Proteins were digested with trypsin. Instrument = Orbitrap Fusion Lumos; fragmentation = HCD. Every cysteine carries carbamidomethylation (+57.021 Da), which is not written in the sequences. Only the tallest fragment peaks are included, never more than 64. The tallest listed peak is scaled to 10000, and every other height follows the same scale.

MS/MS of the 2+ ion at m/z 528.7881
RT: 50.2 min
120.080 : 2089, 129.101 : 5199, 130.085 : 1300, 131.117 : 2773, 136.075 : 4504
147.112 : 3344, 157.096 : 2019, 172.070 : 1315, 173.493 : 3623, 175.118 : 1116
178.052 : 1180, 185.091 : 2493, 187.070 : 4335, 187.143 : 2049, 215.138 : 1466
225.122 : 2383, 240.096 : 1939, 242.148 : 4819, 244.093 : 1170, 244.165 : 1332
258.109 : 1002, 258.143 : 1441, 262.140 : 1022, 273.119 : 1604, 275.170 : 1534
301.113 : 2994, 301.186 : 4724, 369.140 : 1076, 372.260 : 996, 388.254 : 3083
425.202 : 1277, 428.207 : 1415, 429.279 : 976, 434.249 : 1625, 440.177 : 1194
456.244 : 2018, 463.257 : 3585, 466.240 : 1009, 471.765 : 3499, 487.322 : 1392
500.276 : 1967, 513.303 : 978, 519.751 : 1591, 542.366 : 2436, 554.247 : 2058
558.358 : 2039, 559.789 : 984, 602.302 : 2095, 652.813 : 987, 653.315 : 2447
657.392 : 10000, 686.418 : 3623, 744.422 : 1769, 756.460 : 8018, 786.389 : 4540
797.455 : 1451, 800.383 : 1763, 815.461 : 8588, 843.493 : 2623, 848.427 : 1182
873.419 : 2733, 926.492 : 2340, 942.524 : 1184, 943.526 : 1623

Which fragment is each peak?
147.112 → y1 +K
244.165 → y2 +P
301.186 → y3 +G
429.279 → y4 +K
542.366 → y5 +L
657.392 → y6 +D
756.460 → y7 +V
942.524 → y9 +GE
471.765 → y9 2+
500.276 → y10 2+ +G
172.070 → b3 +GGG
301.113 → b4 +E
129.101 → y1-H2O
130.085 → y1-NH3
434.249 → y8-H2O 2+
463.257 → y9-NH3 2+
273.119 → a4
244.093 → GGE internal

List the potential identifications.
GGGEVDLKGPK
Chance of being right: 99%

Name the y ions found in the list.
y1, y2, y3, y4, y5, y6, y7, y9 and y10.

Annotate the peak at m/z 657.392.
The peak at m/z 657.392 comes from y6, that is, the last 6 residues (DLKGPK), charge 1+.